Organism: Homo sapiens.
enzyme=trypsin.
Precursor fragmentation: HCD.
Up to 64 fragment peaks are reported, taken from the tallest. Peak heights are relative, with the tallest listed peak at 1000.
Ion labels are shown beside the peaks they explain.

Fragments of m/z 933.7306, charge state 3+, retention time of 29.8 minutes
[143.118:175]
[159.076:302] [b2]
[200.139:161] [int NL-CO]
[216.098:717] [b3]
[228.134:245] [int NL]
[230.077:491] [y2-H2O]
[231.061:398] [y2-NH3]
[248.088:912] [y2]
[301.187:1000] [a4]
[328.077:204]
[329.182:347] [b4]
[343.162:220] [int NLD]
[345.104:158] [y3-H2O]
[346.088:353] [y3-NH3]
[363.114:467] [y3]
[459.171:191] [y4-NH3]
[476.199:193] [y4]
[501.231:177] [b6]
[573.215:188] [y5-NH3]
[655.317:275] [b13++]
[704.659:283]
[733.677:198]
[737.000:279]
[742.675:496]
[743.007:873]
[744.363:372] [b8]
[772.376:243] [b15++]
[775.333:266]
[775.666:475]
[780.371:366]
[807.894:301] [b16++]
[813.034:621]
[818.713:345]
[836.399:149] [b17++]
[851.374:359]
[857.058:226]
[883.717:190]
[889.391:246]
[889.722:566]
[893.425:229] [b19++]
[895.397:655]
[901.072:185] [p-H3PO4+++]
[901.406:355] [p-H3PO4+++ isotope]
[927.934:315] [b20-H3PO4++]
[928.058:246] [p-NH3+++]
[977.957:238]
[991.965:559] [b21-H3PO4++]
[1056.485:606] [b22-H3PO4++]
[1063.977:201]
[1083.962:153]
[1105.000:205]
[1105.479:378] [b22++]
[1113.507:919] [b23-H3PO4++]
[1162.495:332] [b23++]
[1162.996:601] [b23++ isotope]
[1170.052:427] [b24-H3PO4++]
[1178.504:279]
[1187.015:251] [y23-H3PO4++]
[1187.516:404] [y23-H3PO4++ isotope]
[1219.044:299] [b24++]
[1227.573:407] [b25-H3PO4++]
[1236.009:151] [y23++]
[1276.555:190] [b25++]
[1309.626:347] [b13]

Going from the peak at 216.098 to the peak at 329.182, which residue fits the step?
The gap comes to 113.084. The residue that fits is leucine or isoleucine (L/I), residue mass 113.084.

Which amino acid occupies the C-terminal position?
D, that is, aspartate.

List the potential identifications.
* TGGIGDSRPPSFHPHAGGGS[Phospho]QENLDND, 0.99